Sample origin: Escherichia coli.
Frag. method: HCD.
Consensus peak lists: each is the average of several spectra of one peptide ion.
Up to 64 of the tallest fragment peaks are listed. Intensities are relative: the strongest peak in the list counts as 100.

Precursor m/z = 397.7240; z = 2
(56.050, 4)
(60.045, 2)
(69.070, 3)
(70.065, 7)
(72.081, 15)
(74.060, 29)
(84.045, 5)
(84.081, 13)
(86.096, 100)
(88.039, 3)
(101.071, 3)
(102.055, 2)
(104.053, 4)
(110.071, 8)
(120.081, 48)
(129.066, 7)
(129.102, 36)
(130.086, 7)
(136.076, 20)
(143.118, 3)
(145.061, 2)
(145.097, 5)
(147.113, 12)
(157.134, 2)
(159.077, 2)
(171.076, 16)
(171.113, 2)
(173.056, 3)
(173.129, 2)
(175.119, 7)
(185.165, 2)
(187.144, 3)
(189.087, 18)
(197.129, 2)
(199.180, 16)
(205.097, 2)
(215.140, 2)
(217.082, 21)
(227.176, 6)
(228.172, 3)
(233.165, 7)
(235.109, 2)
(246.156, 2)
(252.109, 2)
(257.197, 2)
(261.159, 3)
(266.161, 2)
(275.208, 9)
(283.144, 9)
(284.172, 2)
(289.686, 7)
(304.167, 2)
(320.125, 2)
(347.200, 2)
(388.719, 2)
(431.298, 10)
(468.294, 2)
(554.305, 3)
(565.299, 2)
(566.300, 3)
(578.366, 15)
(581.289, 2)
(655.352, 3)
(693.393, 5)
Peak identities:
y1 +K	147.113
y2 +K	275.208
y4 +GV	431.298
y5 +F	578.366
y5^2	289.686
y6 +D	693.393
y6^2	347.200
b2 +TD	217.082
y1-H2O	129.102
y1-NH3	130.086
y2-H2O	257.197
a1	74.060
a2	189.087
p-H2O^2	388.719
internal FGV	304.167
internal DFG	320.125
imm(V)	72.081
imm(K-NH3)	84.081
imm(D)	88.039
imm(F)	120.081
Best candidate: TDFGVKK
Confidence in the match: firm
Other contenders: none
Modifications: none
Molecular formula: C36H59N9O11
Intensity explained: 48%
Protein match: Purine nucleoside phosphorylase DeoD-type (deoD, P0ABP8)
Position in protein: 79-85
Species: Escherichia coli